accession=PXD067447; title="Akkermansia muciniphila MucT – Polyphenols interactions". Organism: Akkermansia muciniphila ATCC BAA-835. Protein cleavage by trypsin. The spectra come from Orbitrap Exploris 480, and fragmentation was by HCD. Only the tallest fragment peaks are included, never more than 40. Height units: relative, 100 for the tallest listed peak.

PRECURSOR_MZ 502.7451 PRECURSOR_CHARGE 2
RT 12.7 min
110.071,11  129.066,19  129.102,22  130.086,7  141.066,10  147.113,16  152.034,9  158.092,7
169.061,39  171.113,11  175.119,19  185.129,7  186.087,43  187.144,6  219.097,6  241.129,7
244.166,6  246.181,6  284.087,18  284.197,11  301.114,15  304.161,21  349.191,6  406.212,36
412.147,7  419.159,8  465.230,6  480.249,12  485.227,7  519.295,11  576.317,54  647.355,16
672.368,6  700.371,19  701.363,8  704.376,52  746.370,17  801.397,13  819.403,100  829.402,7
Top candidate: GQDGAGIGCVK
Assignment confidence: firm, 99%
Calculated mass: 1003.4757 Da
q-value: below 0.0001
Taxon: Akkermansia muciniphila
Measured neutral mass: 1003.476 Da
Order not fixed by the main ion series: G1-Q2
Peak assignments:
147.113 y1
246.181 y2
349.191 y3
406.212 y4
519.295 y5
576.317 y6
647.355 y7
704.376 y8
819.403 y9
186.087 b2
301.114 b3
129.102 y1-H2O
130.086 y1-NH3
801.397 y9-H2O
465.230 y10-H2O²⁺
169.061 b2-NH3
284.087 b3-NH3
412.147 b5-NH3
158.092 a2
129.066 internal-GA
171.113 internal-GI